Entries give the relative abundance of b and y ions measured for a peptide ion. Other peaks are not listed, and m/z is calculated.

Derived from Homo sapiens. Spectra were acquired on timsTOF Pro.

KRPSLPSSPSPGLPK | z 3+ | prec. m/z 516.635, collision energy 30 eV
469.288	93	b4
511.324	74	y5
582.372	61	b5
598.356	8	y6
695.409	100	y7
766.457	81	b7
782.441	74	y8
853.489	78	b8
869.473	64	y9
966.525	75	y10

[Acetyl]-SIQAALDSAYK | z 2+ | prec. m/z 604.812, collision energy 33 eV
442.230	88	b4
626.351	67	b6
696.356	57	y6
838.430	100	y8
966.489	71	y9

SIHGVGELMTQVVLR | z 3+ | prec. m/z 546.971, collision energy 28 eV
387.271	74	y3
395.204	57	b4
486.340	59	y4
494.272	81	b5
513.258	82	b10++
551.294	62	b6
614.398	59	y5
651.366	35	y12++
680.336	100	b7
715.446	82	y6
793.420	87	b8
846.487	34	y7
924.461	48	b9
1025.508	31	b10
1153.567	92	b11
1301.725	23	y12